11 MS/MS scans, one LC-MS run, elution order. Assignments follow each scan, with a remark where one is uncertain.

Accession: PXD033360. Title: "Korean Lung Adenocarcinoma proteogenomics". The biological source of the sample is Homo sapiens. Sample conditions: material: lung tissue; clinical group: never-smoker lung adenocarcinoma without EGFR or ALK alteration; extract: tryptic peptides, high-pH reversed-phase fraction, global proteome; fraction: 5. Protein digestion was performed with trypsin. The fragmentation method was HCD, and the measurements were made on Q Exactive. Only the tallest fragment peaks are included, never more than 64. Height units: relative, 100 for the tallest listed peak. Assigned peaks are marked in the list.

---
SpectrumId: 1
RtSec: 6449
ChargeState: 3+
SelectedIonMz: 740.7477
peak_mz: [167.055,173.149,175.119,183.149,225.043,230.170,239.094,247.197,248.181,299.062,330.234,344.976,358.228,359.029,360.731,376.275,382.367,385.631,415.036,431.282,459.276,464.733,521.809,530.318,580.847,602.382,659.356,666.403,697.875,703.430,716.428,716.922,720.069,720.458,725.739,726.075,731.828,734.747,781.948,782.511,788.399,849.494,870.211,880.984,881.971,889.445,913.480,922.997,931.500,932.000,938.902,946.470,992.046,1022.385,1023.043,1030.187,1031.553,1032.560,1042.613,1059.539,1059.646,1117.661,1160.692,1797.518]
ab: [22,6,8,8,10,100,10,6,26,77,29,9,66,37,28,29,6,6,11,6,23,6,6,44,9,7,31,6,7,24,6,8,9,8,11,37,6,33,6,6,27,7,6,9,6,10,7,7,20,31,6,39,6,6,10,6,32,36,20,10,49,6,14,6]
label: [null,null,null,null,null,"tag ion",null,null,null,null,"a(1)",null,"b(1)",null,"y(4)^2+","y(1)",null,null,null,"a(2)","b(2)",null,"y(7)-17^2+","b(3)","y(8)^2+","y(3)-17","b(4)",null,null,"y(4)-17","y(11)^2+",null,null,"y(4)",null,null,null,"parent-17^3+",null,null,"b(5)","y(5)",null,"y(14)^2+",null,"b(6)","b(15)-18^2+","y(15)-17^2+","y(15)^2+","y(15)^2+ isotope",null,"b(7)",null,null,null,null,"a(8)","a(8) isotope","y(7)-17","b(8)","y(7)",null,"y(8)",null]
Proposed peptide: (+229.16)-QTAEETGLTPLETSRK(+229.16) with an M+1 precursor
Confidence in the match: 99%
Elemental formula: C89[13C]8H165N23[15N]2O33 | Monoisotopic mass: 2218.2211 Da | Neutral mass: 2219.221 Da (M+1 peak)

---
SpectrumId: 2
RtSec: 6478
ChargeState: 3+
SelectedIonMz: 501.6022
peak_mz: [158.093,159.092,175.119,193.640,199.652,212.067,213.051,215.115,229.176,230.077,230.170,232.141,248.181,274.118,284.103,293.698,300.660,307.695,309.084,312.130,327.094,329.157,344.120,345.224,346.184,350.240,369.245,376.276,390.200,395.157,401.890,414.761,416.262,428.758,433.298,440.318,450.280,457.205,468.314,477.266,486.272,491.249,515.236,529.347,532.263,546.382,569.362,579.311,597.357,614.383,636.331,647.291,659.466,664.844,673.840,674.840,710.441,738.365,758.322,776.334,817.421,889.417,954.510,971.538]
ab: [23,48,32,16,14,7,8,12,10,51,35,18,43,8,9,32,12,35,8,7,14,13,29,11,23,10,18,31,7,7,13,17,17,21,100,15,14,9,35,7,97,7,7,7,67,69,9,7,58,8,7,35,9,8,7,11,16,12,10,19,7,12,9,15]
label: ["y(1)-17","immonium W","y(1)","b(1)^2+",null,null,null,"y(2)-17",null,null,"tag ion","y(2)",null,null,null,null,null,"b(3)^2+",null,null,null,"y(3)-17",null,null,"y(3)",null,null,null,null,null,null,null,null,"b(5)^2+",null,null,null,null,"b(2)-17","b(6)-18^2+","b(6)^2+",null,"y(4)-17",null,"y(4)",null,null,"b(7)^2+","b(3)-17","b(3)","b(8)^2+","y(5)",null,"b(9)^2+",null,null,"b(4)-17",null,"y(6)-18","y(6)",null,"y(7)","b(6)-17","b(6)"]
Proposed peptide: (+229.16)-RVELEDWNGR
Confidence in the match: 99%
Elemental formula: C62[13C]4H104N19[15N]O20 | Monoisotopic mass: 1501.7840 Da | Neutral mass: 1501.785 Da

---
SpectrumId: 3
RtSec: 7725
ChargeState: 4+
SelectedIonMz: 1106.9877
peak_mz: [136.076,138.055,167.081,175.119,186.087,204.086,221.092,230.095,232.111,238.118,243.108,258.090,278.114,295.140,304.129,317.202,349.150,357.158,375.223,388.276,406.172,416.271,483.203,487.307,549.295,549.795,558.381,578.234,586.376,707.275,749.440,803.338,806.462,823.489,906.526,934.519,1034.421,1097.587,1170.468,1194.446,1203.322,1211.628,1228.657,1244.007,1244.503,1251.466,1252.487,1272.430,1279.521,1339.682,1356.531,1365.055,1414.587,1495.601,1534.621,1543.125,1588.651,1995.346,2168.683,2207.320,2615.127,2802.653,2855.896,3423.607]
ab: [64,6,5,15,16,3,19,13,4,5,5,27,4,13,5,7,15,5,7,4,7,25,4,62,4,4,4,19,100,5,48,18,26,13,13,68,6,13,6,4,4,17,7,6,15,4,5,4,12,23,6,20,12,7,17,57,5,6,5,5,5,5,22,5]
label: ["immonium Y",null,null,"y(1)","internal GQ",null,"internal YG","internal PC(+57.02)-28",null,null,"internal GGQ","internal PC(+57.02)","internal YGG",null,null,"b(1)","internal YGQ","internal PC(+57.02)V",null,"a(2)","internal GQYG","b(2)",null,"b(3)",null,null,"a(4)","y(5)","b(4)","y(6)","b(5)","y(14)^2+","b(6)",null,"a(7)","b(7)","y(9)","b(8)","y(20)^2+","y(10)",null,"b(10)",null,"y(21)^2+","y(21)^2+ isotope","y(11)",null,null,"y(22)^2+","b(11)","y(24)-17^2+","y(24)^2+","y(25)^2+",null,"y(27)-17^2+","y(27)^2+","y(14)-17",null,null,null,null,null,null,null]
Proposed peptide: (+229.16)-SVAVYGQYGGQPC(+57.02)VGNAFETQSC(+57.02)EPTRGC(+57.02)PTEEGC(+57.02)GER with an M+1 precursor
Confidence in the match: 99%
Elemental formula: C179[13C]4H280N53[15N]O66S4 | Monoisotopic mass: 4422.9201 Da | Neutral mass: 4423.922 Da (M+1 peak)

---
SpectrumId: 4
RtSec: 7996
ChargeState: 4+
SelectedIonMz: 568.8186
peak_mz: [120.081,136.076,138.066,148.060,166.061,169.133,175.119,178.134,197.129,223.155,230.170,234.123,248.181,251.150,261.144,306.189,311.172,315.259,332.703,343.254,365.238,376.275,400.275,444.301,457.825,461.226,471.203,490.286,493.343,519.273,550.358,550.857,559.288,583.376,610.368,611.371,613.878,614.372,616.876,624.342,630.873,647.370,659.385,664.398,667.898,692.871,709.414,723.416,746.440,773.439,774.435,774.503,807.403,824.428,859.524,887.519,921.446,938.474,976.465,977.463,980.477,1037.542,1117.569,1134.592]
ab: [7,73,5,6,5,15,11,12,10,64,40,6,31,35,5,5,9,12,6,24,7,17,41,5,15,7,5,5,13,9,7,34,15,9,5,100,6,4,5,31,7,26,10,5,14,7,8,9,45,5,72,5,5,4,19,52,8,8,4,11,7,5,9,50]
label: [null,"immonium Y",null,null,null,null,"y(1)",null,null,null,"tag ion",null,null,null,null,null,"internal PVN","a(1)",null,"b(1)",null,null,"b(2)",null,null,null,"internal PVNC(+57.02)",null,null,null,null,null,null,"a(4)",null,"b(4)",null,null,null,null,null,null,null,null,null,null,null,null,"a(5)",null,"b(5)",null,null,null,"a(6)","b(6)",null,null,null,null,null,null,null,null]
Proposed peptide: (+229.16)-LGPNYLHIPVNC(+57.02)PYRAR with an M+3 precursor
Confidence in the match: 50%
Neutral mass: 2271.245 Da (M+3 peak)

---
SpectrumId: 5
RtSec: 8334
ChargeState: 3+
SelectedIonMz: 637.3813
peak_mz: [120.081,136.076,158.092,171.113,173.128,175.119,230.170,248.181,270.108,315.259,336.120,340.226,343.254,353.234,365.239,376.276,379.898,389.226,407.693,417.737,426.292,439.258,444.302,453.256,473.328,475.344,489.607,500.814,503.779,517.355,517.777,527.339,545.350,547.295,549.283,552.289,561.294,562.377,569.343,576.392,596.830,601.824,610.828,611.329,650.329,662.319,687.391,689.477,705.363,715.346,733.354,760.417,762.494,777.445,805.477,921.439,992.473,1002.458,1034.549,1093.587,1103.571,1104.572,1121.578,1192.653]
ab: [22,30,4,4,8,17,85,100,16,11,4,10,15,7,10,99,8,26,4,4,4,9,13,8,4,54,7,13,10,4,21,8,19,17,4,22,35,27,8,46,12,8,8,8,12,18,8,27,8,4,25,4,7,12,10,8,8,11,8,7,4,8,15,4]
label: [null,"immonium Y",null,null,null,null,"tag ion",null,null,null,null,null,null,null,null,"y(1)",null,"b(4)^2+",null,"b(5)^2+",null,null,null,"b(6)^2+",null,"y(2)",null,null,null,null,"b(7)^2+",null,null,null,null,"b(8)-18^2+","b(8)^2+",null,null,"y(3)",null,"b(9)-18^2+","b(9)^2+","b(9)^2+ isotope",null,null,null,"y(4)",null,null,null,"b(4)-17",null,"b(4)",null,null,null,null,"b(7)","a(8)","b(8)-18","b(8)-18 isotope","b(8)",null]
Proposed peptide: (+229.16)-RYLDGAESVLTVK(+229.16) with an M+1 precursor
Confidence in the match: 90%
Elemental formula: C80[13C]8H147N19[15N]2O25 | Monoisotopic mass: 1908.1086 Da | Neutral mass: 1909.122 Da (M+1 peak)

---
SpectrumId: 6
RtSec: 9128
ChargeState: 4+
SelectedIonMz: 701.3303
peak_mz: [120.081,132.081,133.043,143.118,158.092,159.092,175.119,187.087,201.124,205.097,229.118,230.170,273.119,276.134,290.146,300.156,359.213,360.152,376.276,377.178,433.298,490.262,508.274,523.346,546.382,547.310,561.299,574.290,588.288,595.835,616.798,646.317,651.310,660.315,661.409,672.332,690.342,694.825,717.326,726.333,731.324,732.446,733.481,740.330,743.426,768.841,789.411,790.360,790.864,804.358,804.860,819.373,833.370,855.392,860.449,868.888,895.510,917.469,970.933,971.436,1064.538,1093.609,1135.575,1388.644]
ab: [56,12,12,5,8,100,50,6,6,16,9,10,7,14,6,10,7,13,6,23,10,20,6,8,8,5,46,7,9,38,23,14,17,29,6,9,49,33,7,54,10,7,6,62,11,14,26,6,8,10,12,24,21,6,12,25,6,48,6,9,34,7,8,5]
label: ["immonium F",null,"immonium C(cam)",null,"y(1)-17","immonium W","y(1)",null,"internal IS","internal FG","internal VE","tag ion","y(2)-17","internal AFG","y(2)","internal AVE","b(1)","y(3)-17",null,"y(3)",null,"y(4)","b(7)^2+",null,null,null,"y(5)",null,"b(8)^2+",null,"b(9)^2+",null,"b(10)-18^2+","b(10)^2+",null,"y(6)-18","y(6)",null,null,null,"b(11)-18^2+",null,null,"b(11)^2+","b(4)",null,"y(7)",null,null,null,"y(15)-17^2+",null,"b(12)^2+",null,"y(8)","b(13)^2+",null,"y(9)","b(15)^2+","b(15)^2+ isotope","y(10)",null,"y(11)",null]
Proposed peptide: (+229.16)-EIRDQGSC(+57.02)GSC(+57.02)WAFGAVEAISDR with an M+2 precursor
Confidence in the match: 99%
Elemental formula: C114[13C]4H183N34[15N]O40S2 | Monoisotopic mass: 2799.2908 Da | Neutral mass: 2801.292 Da (M+2 peak)

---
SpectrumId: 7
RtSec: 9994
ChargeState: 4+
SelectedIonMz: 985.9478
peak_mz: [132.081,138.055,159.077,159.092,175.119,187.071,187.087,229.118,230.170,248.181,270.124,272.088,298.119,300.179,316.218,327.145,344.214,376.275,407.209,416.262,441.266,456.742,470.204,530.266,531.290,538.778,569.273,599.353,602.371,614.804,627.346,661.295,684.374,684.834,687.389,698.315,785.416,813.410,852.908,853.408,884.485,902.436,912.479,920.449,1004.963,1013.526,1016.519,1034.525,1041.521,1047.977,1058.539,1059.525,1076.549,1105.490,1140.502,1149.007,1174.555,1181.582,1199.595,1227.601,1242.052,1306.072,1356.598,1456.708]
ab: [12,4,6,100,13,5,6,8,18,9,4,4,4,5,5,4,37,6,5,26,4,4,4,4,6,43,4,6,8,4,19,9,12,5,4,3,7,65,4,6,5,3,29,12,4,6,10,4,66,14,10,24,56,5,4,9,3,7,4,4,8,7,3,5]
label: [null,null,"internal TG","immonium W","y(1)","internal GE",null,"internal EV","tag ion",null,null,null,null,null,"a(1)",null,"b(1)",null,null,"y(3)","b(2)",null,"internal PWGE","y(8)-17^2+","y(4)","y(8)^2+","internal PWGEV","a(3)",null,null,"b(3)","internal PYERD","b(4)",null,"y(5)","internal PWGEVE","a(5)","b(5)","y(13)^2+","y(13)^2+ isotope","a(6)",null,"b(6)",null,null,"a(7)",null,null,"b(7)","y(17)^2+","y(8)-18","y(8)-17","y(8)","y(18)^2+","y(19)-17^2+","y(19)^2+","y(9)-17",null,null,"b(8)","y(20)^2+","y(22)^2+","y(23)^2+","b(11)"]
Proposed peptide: (+229.16)-NPWGEVEWTGAWSDSSSEWNNVDPYERDQLR with an M+2 precursor
Confidence in the match: 90%
Elemental formula: C171[13C]4H245N46[15N]O58 | Monoisotopic mass: 3937.7771 Da | Neutral mass: 3939.762 Da (M+2 peak)

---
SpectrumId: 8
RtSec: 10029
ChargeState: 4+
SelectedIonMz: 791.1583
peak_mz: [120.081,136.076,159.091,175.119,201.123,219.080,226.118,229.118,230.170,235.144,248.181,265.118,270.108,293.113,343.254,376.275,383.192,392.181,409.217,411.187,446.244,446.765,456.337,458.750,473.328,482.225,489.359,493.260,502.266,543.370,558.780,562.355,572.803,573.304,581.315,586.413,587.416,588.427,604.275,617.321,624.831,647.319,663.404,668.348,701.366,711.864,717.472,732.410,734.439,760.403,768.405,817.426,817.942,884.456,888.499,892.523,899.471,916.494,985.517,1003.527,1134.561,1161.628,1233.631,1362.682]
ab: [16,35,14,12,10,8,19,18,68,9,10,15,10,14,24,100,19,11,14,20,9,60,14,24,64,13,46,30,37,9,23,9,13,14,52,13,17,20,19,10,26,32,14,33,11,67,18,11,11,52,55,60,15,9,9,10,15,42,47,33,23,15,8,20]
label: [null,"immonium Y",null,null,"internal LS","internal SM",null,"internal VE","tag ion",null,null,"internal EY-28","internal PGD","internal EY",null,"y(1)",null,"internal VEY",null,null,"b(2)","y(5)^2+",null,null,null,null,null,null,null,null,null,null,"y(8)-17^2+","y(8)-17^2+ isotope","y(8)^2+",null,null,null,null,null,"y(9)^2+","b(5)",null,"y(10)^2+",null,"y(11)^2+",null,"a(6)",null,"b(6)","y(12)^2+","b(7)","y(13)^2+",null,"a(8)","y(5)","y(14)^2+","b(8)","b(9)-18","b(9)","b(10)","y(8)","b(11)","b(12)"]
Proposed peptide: (+229.16)-SESGGLGVSMVEYVLSSSPGDSC(+57.02)LRK(+229.16) with an M+2 precursor
Confidence in the match: 98%
Elemental formula: C128[13C]8H225N33[15N]2O46S2 | Monoisotopic mass: 3158.5993 Da | Neutral mass: 3160.604 Da (M+2 peak)

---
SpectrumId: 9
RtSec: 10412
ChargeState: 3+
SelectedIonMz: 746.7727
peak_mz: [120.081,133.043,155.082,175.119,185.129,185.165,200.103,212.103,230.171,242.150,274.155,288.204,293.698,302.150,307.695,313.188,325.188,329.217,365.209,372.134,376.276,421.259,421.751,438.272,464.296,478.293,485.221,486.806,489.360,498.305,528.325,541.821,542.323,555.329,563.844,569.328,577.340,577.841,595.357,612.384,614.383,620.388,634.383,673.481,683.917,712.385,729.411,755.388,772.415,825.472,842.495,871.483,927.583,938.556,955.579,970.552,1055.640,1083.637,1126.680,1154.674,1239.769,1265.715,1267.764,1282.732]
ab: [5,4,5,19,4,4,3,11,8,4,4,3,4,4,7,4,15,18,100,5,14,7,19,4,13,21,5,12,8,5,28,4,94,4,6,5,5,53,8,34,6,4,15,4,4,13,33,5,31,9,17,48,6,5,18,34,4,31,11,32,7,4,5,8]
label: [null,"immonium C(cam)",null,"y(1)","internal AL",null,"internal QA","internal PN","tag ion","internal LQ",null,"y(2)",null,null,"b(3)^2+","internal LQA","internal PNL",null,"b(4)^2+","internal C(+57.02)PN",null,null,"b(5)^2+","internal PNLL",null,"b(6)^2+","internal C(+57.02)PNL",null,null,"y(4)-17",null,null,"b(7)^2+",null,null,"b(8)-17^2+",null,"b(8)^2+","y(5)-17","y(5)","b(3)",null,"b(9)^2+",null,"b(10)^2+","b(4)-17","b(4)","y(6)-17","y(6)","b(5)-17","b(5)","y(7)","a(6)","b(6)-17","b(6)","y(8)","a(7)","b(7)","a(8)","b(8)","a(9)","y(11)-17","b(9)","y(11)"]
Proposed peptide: (+229.16)-RVEDILQALVVC(+57.02)PNLLR with an M+1 precursor
Confidence in the match: 99%
Elemental formula: C96[13C]4H174N27[15N]O27S | Monoisotopic mass: 2236.2928 Da | Neutral mass: 2237.296 Da (M+1 peak)

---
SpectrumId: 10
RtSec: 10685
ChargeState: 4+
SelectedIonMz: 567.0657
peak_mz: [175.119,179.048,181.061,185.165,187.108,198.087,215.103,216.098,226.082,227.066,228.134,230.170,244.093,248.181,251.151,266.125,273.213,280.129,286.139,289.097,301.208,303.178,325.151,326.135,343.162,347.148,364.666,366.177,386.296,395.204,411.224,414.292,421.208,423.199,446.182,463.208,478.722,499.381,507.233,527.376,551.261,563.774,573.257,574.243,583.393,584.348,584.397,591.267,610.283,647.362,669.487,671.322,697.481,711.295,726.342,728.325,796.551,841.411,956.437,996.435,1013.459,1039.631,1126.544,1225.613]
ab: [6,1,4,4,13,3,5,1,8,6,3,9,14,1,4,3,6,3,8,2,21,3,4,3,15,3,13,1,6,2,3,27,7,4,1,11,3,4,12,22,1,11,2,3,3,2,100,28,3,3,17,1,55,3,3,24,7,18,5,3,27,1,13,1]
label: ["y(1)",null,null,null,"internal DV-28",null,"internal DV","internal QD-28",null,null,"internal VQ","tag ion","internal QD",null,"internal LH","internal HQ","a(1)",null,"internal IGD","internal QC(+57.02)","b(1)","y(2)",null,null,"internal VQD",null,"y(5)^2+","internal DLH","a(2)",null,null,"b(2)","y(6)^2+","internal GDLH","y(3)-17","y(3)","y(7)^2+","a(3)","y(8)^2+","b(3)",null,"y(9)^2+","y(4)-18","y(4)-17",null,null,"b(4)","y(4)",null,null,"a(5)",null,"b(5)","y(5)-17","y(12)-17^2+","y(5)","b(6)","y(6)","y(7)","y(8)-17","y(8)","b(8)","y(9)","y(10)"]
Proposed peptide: (+229.16)-ALLGLVQDVIGDLHQC(+57.02)QR with an M+1 precursor
Confidence in the match: 99%
Elemental formula: C95[13C]4H167N28[15N]O29S | Monoisotopic mass: 2263.2310 Da | Neutral mass: 2264.234 Da (M+1 peak)

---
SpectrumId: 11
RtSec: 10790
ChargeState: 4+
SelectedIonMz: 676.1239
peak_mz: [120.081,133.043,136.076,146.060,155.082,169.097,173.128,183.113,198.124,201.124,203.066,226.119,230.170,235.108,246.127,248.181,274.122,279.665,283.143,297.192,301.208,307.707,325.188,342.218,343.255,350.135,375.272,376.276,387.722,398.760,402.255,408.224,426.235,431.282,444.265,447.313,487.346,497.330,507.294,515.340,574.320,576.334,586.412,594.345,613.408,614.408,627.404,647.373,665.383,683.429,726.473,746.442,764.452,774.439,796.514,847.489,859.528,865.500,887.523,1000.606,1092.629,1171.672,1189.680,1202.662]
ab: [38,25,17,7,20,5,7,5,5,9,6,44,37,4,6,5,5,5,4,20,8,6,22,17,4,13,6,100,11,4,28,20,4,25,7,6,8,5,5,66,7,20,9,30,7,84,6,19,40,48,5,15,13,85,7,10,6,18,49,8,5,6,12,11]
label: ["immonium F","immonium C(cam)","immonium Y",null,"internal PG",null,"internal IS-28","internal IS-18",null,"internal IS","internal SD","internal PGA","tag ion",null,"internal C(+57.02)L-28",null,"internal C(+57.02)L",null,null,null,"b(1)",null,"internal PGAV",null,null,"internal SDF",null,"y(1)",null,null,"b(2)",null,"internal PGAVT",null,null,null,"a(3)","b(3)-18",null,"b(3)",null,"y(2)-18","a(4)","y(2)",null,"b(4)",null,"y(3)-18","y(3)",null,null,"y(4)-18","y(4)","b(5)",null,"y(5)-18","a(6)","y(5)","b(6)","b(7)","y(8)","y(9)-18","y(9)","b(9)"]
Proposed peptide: (+229.16)-ATLVC(+57.02)LISDFYPGAVTVAW(+31.99)K(+229.16)
Confidence in the match: 90%
Elemental formula: C120[13C]8H199N25[15N]2O34S | Monoisotopic mass: 2700.4603 Da | Neutral mass: 2700.466 Da